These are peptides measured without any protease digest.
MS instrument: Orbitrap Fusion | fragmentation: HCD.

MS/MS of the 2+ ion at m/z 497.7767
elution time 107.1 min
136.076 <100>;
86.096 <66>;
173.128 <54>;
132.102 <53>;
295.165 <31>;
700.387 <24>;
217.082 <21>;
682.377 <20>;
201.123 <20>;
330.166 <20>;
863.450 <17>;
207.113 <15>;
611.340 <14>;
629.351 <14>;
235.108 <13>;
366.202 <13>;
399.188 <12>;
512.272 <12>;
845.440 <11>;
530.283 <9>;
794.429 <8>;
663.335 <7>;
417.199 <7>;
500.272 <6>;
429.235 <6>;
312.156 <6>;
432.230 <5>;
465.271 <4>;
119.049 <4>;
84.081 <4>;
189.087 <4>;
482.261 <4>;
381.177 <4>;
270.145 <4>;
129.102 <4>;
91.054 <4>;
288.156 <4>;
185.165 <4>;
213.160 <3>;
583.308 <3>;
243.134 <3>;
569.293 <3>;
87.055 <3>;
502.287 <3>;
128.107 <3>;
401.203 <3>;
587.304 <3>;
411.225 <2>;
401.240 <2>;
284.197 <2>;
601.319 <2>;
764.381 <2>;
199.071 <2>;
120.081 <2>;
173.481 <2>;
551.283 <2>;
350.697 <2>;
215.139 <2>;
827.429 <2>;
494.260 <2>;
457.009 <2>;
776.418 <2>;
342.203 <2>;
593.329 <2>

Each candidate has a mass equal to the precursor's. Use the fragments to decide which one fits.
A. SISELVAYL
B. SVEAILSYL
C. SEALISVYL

A

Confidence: 0.99
Fragment matches:
86.096	imm(L/I)
132.102	y1+
136.076	imm(Y)
173.128	a2+
185.165	int(LV-CO)
189.087	int(SE-CO)
199.071	int(SE-H2O)
201.123	b2+
207.113	int(AY-CO)
213.160	int(LV)
215.139	int(EL-CO)
217.082	int(SE)
235.108	int(AY)
243.134	int(EL)
270.145	b3-H2O+
284.197	int(LVA)
288.156	b3+
295.165	y2+
312.156	int(ISE-H2O)
330.166	int(ISE)
342.203	int(ELV)
366.202	y3+
399.188	b4-H2O+
417.199	b4+
429.235	int(SELV)
465.271	y4+
502.287	a5+
512.272	b5-H2O+
530.283	b5+
611.340	b6-H2O+
629.351	b6+
682.377	b7-H2O+
700.387	b7+
776.418	y7-H2O+
794.429	y7+
845.440	b8-H2O+
863.450	b8+